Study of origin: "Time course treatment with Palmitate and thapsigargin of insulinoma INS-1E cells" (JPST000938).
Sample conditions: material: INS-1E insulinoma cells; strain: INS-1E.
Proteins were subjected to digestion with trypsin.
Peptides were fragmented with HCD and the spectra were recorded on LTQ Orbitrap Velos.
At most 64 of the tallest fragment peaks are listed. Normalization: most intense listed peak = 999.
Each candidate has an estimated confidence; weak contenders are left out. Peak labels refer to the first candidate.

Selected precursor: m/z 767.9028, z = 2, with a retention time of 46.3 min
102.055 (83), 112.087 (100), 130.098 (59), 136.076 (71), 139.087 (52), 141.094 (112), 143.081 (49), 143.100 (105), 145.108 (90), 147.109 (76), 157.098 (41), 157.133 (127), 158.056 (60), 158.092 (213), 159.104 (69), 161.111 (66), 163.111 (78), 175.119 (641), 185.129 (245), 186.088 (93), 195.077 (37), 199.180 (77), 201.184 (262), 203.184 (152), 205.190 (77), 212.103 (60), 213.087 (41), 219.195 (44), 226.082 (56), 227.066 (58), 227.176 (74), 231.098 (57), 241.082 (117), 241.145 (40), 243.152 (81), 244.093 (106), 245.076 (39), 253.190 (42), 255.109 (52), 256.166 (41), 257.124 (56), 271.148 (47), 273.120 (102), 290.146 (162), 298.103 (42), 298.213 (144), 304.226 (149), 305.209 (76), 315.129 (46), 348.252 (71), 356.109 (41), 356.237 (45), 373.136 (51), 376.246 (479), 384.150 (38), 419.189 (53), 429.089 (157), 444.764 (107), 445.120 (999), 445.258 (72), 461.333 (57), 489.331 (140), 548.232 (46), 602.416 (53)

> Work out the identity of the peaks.
175.12 is y1; 290.15 is y2; 419.19 is y3; 548.23 is y4; 376.25 is b1; 489.33 is b2; 602.42 is b3; 158.09 is y1-NH3; 273.12 is y2-NH3; 348.25 is a1; 461.33 is a2; 256.17 is internal LAA; 257.12 is internal AAN; 298.21 is internal LLA; 315.13 is internal ANE; 373.14 is internal NEE; 102.06 is imm. E; 112.09 is imm. R-NH3; 305.21 is whole tag

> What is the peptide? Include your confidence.
(itraq8)-ALLAANEEEDR, probability 99%

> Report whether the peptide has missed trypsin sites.
None.